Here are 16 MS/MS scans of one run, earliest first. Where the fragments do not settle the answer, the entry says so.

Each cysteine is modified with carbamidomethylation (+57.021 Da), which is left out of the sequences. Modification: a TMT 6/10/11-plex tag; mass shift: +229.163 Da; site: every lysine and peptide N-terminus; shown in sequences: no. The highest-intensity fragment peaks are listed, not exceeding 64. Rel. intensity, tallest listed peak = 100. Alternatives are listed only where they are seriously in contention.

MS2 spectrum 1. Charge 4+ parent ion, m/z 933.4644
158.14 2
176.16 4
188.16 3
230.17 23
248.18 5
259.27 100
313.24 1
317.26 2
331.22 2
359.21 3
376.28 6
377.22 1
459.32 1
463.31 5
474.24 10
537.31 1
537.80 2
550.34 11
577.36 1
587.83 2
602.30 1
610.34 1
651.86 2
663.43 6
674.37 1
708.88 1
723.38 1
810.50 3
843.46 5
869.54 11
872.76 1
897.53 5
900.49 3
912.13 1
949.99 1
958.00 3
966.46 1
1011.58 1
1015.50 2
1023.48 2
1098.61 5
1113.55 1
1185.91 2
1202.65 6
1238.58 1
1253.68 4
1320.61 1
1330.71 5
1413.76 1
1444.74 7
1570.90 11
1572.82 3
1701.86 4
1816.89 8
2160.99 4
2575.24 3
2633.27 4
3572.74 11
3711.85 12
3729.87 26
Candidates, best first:
1. EDQKNEQNQEDN(+0.98)NDKDSNSFISSK (0.95)
2. EDQKNEQNQEDNN(+0.98)DKDSNSFISSK (0.05)
The doubt is over which residue is modified.
Annotated peaks (top candidate):
y1 +K: 376.28
y2 +S: 463.31
y3 +S: 550.34
y4 +I: 663.43
y5 +F: 810.50
y6 +S: 897.53
y7 +N: 1011.58
y8 +S: 1098.61
y10 +KD: 1570.90
y11(2+) +D: 843.46
y12(2+) +N: 900.49
y13(2+) +N(+0.98): 958.00
y14(2+) +D: 1015.50
b1 +E: 359.21
b2 +D: 474.24
b3 +Q: 602.30
b5(2+) +KN: 537.31
b6 +E: 1202.65
b7 +Q: 1330.71
b8 +N: 1444.74
b9 +Q: 1572.82
b10 +E: 1701.86
b11 +D: 1816.89
b12(2+) +N(+0.98): 966.46
b13(2+) +N: 1023.48
b14 +D: 2160.99
b16 +KD: 2633.27
a1: 331.22
internal-KDSN: 674.37
cleaved tag: 230.17

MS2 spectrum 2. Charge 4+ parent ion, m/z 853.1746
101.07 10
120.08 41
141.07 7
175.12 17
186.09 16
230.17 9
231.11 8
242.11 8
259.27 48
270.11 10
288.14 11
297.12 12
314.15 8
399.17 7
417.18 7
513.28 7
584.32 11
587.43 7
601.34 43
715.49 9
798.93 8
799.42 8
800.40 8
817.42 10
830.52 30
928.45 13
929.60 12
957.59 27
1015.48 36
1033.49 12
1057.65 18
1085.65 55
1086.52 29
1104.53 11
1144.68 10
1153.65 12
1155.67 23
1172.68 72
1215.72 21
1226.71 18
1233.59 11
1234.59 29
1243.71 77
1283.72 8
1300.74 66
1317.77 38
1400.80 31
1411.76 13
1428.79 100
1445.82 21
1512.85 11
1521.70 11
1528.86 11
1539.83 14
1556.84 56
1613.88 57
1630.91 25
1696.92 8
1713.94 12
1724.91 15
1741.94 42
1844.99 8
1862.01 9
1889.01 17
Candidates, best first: no confident match

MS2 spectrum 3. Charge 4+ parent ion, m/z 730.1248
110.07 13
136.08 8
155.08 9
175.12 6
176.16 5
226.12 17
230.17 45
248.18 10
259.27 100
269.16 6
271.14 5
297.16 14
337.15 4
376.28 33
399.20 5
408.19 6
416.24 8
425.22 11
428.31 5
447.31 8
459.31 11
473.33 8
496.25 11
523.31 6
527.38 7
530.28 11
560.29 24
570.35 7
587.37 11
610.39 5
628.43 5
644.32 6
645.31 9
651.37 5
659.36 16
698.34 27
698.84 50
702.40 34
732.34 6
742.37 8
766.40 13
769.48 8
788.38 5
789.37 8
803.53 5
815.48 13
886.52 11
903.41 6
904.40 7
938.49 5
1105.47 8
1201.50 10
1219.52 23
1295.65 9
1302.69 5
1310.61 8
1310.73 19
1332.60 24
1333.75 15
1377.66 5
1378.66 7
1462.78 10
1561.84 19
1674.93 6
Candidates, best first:
1. AN(+0.98)NN(+0.98)SGNSNNLLVPGAAQAIDQM(+15.99)K (0.70)
2. AN(+0.98)NNSGN(+0.98)SNNLLVPGAAQAIDQM(+15.99)K (0.05)
3. ANN(+0.98)N(+0.98)SGNSNNLLVPGAAQAIDQM(+15.99)K (0.05)
4. AN(+0.98)N(+0.98)NSGNSNNLLVPGAAQAIDQM(+15.99)K (0.05)
The doubt is over which residue is modified.
Annotated peaks (top candidate):
y1 +K: 376.28
y2 +M(+15.99): 523.31
y3 +Q: 651.37
y4 +D: 766.40
b2 +AN(+0.98): 416.24
b3 +N: 530.28
b4 +N(+0.98): 645.31
b5 +S: 732.34
b6 +G: 789.37
b7 +N: 903.41
y2-CH4SO: 459.31
y3-CH4SO: 587.37
y4-CH4SO: 702.40
y5-CH4SO: 815.48
y6-CH4SO: 886.52
y11-CH4SO: 1310.73
b10-NH3: 1201.50
cleaved tag: 230.17

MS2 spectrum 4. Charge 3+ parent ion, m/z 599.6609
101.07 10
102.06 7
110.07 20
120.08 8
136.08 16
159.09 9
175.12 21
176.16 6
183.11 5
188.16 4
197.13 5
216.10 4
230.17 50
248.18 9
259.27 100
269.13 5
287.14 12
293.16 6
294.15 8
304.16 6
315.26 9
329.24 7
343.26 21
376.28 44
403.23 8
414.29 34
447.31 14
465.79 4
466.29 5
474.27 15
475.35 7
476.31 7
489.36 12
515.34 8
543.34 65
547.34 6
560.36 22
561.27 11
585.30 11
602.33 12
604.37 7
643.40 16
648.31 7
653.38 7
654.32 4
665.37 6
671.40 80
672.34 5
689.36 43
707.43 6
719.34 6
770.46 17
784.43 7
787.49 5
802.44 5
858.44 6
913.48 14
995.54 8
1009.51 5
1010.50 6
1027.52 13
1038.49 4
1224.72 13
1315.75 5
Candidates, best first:
1. IAEQVNQ(-17.03)LSQAVER (0.40)
2. IAEQVN(-17.03)QLSQAVER (0.35)
The doubt is over which residue is modified.
Annotated peaks (top candidate):
y1 +R: 175.12
y2 +E: 304.16
y3 +V: 403.23
y4 +A: 474.27
y5 +Q: 602.33
y6 +S: 689.36
y7 +L: 802.44
y8 +Q(-17.03): 913.48
y9 +N: 1027.52
b1 +I: 343.26
b2 +A: 414.29
b3 +E: 543.34
b4 +Q: 671.40
b5 +V: 770.46
b7 +NQ(-17.03): 995.54
y2-NH3: 287.14
y5-NH3: 585.30
y6-NH3: 672.34
y7-H2O: 784.43
y9-H2O: 1009.51
y9-NH3: 1010.50
b4-H2O: 653.38
a1: 315.26
a3: 515.34
a4: 643.40
internal-SQ: 216.10
Q immonium: 101.07
E immonium: 102.06
cleaved tag: 230.17

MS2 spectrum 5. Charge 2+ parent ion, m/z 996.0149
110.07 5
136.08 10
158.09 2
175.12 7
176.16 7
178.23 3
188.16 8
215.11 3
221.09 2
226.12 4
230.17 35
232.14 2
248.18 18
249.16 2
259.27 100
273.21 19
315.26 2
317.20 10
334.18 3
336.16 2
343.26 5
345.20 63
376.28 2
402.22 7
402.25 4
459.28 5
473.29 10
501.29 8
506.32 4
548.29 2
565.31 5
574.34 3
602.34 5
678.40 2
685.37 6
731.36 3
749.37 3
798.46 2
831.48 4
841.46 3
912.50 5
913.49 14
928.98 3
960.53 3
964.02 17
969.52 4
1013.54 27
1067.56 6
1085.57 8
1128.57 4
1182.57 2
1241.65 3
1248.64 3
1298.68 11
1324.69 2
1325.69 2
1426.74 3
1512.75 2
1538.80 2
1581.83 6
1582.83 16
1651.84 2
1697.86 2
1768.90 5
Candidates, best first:
1. N(+0.98)GVTM(+15.99)LDTAYIYGIGR via the M+1 peak (0.90)
Annotated peaks:
y1 +R: 175.12
y2 +G: 232.14
y4 +GI: 402.25
y5 +Y: 565.31
y6 +I: 678.40
y7 +Y: 841.46
y8 +A: 912.50
y9 +T: 1013.54
y10 +D: 1128.57
y11 +L: 1241.65
b1 +N(+0.98): 345.20
b2 +G: 402.22
b3 +V: 501.29
b4 +T: 602.34
b5 +M(+15.99): 749.37
y1-NH3: 158.09
y2-NH3: 215.11
y5-NH3: 548.29
y12-CH4SO: 1324.69
y15-CH4SO: 1581.83
b5-CH4SO: 685.37
b5-H2O: 731.36
b6-CH4SO: 798.46
b9-CH4SO: 1085.57
b10-CH4SO: 1248.64
a1: 317.20
a3: 473.29
a4: 574.34
internal-IYG: 334.18
internal-TAY: 336.16
Y immonium: 136.08
cleaved tag: 230.17
y8 13C: 913.49
y12-CH4SO 13C: 1325.69
y15-CH4SO 13C: 1582.83

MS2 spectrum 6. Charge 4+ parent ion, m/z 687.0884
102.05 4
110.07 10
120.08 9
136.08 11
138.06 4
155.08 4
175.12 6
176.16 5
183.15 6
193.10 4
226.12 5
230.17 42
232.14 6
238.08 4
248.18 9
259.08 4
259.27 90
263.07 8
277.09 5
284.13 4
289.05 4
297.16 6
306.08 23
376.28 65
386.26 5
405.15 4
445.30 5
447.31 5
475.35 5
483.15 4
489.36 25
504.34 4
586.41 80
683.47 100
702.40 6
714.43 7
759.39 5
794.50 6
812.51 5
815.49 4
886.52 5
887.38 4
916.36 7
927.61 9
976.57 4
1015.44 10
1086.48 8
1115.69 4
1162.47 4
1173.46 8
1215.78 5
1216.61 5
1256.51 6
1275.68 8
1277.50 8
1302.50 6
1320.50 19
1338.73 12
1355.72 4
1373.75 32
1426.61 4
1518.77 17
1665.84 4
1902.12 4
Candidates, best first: no confident match

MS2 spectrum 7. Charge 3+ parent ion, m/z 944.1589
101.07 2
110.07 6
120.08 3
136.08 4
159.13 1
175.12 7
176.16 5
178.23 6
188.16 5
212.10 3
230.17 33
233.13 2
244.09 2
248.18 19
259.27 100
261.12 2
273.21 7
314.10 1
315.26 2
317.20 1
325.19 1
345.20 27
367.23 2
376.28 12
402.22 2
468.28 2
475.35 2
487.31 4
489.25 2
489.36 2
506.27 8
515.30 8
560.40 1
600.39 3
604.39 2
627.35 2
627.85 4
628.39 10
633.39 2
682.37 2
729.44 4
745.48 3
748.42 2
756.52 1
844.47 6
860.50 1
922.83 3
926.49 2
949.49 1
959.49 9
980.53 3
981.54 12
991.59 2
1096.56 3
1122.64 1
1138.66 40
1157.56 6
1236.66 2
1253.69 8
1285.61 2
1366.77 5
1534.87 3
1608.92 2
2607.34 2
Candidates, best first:
1. N(+0.98)GLLTDDM(+15.99)DQLLDFQKPYAR via the M+2 peak (0.90)
Annotated peaks:
y1 +R: 175.12
y4 +PYA: 506.27
y6 +QK: 991.59
y7 +F: 1138.66
y8 +D: 1253.69
y8(2+): 627.35
y9 +L: 1366.77
b1 +N(+0.98): 345.20
b2 +G: 402.22
b3 +L: 515.30
b4 +L: 628.39
b5 +T: 729.44
b6 +D: 844.47
b7 +D: 959.49
y4-NH3: 489.25
y8-NH3: 1236.66
y13-H2O(2+): 926.49
b9-CH4SO: 1157.56
b10-CH4SO: 1285.61
a1: 317.20
a3: 487.31
a4: 600.39
internal-FQK: 633.39
internal-DFQK: 748.42
Q immonium: 101.07
F immonium: 120.08
Y immonium: 136.08
cleaved tag: 230.17
y8(2+) 13C: 627.85

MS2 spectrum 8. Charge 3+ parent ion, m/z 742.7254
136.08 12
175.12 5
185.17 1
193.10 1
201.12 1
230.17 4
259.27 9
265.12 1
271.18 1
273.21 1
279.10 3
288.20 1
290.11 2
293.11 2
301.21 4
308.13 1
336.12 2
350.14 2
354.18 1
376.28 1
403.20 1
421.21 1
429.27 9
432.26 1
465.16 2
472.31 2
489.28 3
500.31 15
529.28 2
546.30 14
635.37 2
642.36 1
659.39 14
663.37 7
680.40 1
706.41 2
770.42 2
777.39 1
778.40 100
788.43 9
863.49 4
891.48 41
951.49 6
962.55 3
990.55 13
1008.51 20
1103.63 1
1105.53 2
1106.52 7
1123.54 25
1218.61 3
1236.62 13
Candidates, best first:
1. AQAYDLVLN(+0.98)GYELGGGSIR (0.99)
Annotated peaks:
y1 +R: 175.12
y2 +I: 288.20
y4 +GS: 432.26
y5 +G: 489.28
y6 +G: 546.30
y7 +L: 659.39
y8 +E: 788.43
y9 +Y: 951.49
y10 +G: 1008.51
y11 +N(+0.98): 1123.54
y12 +L: 1236.62
b1 +A: 301.21
b2 +Q: 429.27
b3 +A: 500.31
b4 +Y: 663.37
b5 +D: 778.40
b6 +L: 891.48
b7 +V: 990.55
b8 +L: 1103.63
y2-NH3: 271.18
y6-NH3: 529.28
y7-NH3: 642.36
y8-H2O: 770.42
y11-H2O: 1105.53
y11-NH3: 1106.52
y12-H2O: 1218.61
a1: 273.21
a3: 472.31
a4: 635.37
a6: 863.49
a7: 962.55
internal-SI: 201.12
internal-YE-CO: 265.12
internal-YD: 279.10
internal-YE: 293.11
internal-N(+0.98)GY: 336.12
internal-AYD: 350.14
internal-N(+0.98)GYE: 465.16
Y immonium: 136.08
cleaved tag: 230.17

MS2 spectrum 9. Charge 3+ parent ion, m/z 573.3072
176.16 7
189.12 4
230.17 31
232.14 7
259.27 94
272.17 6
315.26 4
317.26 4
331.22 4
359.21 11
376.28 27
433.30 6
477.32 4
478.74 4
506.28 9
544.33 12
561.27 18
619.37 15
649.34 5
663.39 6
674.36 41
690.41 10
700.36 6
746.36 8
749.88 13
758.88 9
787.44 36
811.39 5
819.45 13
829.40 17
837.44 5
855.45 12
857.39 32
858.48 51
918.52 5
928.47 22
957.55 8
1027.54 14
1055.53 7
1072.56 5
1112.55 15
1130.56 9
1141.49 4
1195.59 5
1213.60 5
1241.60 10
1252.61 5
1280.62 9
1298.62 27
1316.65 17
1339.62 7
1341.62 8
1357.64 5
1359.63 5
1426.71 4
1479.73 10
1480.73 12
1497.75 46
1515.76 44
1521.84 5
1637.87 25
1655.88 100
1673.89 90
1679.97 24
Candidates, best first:
1. EFLAEVVGETK + a calcium ion in place of two protons (+37.947 Da) (site open) (0.40)
Annotated peaks:
y1 +K: 376.28
y2 +T: 477.32
y4 +GE: 663.39
b1 +E: 359.21
b2 +F: 506.28
b3 +L: 619.37
b4 +A: 690.41
b5 +E(+37.95): 857.39
b7 +VV: 1055.53
b8 +G: 1112.55
b9 +E: 1241.60
a1: 331.22
a5: 829.40
a7: 1027.54
a9: 1213.60
cleaved tag: 230.17

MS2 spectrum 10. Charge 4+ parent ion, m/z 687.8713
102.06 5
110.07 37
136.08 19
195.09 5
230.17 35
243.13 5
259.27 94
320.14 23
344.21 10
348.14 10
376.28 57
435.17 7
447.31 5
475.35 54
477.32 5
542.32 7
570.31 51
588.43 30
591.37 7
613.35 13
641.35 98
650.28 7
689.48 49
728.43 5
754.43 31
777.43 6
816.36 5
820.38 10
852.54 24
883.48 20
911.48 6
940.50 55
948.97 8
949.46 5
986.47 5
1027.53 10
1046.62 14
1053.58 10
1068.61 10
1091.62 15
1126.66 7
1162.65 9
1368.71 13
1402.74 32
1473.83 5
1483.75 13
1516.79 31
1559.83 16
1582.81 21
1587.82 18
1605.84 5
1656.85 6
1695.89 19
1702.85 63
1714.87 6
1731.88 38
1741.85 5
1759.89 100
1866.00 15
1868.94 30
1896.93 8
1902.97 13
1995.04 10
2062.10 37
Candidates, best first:
1. GGPEAIEGILVDNADGHYTIVK + a sodium ion in place of a proton (+21.982 Da) (site open) (0.90)
Annotated peaks:
y1 +K: 376.28
y2 +V: 475.35
y3 +I: 588.43
y4 +T: 689.48
y5 +Y: 852.54
y7 +GH: 1046.62
y11: 1483.75
y12 +V: 1582.81
y13 +L: 1695.89
y15 +GI: 1866.00
y16 +E: 1995.04
b2 +GG: 344.21
b4 +PE: 570.31
b5 +A: 641.35
b6 +I: 754.43
b7 +E: 883.48
b8 +G: 940.50
b9 +I: 1053.58
b12 +LVD(+21.98): 1402.74
b13 +N: 1516.79
b14 +A: 1587.82
b15 +D: 1702.85
b16 +G: 1759.89
b17 +H: 1896.93
b17(2+): 948.97
b16-H2O: 1741.85
a4: 542.32
a5: 613.35
a14: 1559.83
a16: 1731.88
a17: 1868.94
internal-GH: 195.09
internal-IE: 243.13
E immonium: 102.06
H immonium: 110.07
Y immonium: 136.08
cleaved tag: 230.17

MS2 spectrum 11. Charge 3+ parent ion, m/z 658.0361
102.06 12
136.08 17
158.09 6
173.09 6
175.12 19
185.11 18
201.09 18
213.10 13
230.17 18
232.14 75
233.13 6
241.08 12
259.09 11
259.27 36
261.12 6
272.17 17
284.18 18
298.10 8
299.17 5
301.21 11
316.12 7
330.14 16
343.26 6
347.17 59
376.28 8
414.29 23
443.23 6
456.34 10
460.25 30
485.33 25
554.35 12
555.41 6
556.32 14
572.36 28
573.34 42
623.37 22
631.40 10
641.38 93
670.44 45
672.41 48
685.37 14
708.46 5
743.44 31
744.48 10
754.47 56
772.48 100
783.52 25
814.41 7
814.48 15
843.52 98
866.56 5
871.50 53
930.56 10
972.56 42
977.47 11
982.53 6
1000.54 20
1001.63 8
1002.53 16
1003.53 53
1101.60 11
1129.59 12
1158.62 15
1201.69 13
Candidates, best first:
1. AIASSLAEEGAAVIIN(+0.98)GR (0.99)
Annotated peaks:
y1 +R: 175.12
y2 +G: 232.14
y3 +N(+0.98): 347.17
y4 +I: 460.25
y5 +I: 573.34
y6 +V: 672.41
y7 +A: 743.44
y8 +A: 814.48
y9 +G: 871.50
y10 +E: 1000.54
y11 +E: 1129.59
b1 +A: 301.21
b2 +I: 414.29
b3 +A: 485.33
b4 +S: 572.36
b6 +SL: 772.48
b7 +A: 843.52
b8 +E: 972.56
b9 +E: 1101.60
b10 +G: 1158.62
y1-NH3: 158.09
y3-NH3: 330.14
y4-NH3: 443.23
y10-H2O: 982.53
b4-H2O: 554.35
b5-H2O: 641.38
b6-H2O: 754.47
a6: 744.48
internal-AE-CO: 173.09
internal-AE: 201.09
internal-EE-H2O: 241.08
internal-EE: 259.09
internal-EEG-H2O: 298.10
internal-GAAV: 299.17
internal-EEG: 316.12
E immonium: 102.06
cleaved tag: 230.17

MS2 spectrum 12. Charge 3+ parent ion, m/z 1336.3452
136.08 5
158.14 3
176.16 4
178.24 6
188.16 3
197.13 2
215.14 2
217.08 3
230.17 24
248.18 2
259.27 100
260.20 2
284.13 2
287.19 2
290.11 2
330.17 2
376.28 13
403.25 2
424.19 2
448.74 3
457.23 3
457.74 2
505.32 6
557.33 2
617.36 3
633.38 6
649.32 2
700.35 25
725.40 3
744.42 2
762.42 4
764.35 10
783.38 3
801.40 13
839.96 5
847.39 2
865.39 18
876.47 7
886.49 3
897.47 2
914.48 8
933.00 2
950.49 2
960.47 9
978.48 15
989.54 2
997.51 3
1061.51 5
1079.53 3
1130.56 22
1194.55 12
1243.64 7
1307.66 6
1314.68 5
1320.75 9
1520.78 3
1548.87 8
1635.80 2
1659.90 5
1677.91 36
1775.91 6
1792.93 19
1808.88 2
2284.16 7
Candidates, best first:
1. GM(+15.99)SQDTITDLATEIGSYLAN(+0.98)EVESKNEQEK via the M+2 peak (0.90)
Annotated peaks:
y1 +K: 376.28
y2 +E: 505.32
y3 +Q: 633.38
y4 +E: 762.42
y5 +N: 876.47
y6(2+) +K: 617.36
y7 +S: 1320.75
y8(2+) +E: 725.40
y9 +V: 1548.87
y10 +E: 1677.91
y11 +N(+0.98): 1792.93
y16: 2284.16
b1 +G: 287.19
b4 +M(+15.99)SQ: 649.32
b5 +D: 764.35
b6 +T: 865.39
b7 +I: 978.48
b8 +T: 1079.53
b9 +D: 1194.55
y4-H2O: 744.42
y10-H2O: 1659.90
y11-NH3: 1775.91
b5-CH4SO: 700.35
b6-CH4SO: 801.40
b6-H2O: 847.39
b7-CH4SO: 914.48
b7-H2O: 960.47
b8-H2O: 1061.51
b9-CH4SO: 1130.56
b10-CH4SO: 1243.64
b11-CH4SO: 1314.68
a7: 950.49
internal-TI-H2O: 197.13
internal-TI: 215.14
internal-DT: 217.08
internal-DTI: 330.17
Y immonium: 136.08
cleaved tag: 230.17

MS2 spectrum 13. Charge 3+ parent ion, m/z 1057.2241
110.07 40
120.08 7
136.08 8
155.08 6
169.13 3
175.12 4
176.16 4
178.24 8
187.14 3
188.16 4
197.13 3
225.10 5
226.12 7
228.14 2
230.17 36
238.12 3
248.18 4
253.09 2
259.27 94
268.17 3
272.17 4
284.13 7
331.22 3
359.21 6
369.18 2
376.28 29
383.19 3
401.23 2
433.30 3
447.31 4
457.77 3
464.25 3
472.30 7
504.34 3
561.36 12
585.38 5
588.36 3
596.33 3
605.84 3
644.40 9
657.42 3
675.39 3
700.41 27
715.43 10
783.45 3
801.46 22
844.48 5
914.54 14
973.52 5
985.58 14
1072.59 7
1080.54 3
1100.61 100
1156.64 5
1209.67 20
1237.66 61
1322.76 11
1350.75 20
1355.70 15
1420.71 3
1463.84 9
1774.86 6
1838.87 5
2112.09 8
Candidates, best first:
1. ELLN(+0.98)TLADHLLANTPADVEEAM(+15.99)GQK via the M+1 peak (0.85)
Annotated peaks:
y1 +K: 376.28
y2 +Q: 504.34
y3 +G: 561.36
b1 +E: 359.21
b2 +L: 472.30
b3 +L: 585.38
b4 +N(+0.98): 700.41
b5 +T: 801.46
b6 +L: 914.54
b7 +A: 985.58
b8 +D: 1100.61
b9 +H: 1237.66
b10 +L: 1350.75
b11 +L: 1463.84
y4-CH4SO: 644.40
y5-CH4SO: 715.43
y6-CH4SO: 844.48
y7-CH4SO: 973.52
y8-CH4SO: 1072.59
y11-CH4SO: 1355.70
b5-H2O: 783.45
a1: 331.22
a9: 1209.67
a10: 1322.76
internal-DH-CO: 225.10
internal-DH: 253.09
internal-PAD: 284.13
internal-PADV: 383.19
H immonium: 110.07
cleaved tag: 230.17

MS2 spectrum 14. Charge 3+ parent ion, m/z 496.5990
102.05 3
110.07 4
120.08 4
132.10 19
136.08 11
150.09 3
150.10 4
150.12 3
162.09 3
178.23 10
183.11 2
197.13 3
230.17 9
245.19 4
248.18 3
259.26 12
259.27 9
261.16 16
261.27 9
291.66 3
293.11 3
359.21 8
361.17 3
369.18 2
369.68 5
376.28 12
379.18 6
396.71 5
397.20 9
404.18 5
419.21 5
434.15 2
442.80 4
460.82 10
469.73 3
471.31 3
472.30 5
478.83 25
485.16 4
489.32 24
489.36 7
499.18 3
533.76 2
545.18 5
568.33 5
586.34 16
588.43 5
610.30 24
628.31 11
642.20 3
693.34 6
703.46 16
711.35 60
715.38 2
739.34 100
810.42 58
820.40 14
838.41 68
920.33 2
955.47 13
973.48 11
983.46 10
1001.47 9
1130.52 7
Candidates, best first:
1. ELNEVYELLL and an aluminium ion in place of three protons (+23.958 Da), position not fixed by the fragments (0.90)
Annotated peaks:
y1 +L: 132.10
y2 +L: 245.19
b1 +E: 359.21
b2 +L: 472.30
b3 +N: 586.34
b4 +E(+23.96): 739.34
b5 +V: 838.41
b6 +Y: 1001.47
b7 +E: 1130.52
b3-H2O: 568.33
b5-H2O: 820.40
b6-H2O: 983.46
a4: 711.35
a5: 810.42
a6: 973.48
internal-E(+23.96)VYE: 545.18
E immonium: 102.05
Y immonium: 136.08
cleaved tag: 230.17

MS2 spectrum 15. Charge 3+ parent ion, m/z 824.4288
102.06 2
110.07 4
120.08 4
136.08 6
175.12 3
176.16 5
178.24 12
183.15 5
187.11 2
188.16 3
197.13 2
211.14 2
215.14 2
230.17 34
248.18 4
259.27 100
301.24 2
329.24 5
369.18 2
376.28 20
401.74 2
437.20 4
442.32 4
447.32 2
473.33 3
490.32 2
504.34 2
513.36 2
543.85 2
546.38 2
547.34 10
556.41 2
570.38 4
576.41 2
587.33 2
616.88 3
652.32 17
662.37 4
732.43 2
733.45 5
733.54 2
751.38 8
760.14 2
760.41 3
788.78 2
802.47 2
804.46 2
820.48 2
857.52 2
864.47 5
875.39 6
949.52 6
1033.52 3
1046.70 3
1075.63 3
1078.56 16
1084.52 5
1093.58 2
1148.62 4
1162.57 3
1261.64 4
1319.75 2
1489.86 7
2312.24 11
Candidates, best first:
1. GILGYSEEPLVSGDYN(+0.98)GNK (0.90)
Annotated peaks:
y1 +K: 376.28
y2 +N: 490.32
y3 +G: 547.34
y4 +N(+0.98): 662.37
y8: 1084.52
b3 +GIL: 513.36
b4 +G: 570.38
b5 +Y: 733.45
b6 +S: 820.48
b7 +E: 949.52
b8 +E: 1078.56
b6-H2O: 802.47
E immonium: 102.06
Y immonium: 136.08
cleaved tag: 230.17

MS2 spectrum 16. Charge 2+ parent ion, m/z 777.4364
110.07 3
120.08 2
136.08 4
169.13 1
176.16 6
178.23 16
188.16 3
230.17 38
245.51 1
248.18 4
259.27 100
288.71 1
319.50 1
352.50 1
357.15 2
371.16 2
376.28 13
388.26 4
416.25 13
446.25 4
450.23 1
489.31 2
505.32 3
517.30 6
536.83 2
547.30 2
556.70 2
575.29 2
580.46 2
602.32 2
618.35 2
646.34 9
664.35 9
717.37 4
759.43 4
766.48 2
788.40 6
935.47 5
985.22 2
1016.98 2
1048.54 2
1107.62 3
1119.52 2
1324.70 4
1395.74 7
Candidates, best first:
1. TDEAAAFIEK via the M+1 peak (0.99)
Annotated peaks:
y1 +K: 376.28
y2 +E: 505.32
y8: 1107.62
b2 +TD: 446.25
b3 +E: 575.29
b5 +AA: 717.37
b6 +A: 788.40
b7 +F: 935.47
a3: 547.30
F immonium: 120.08
cleaved tag: 230.17

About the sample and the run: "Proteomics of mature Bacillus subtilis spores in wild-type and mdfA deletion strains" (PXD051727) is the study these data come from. In terms of species, the sample is from Bacillus subtilis PY79. Digestion was done with trypsin. The data come from Orbitrap Fusion.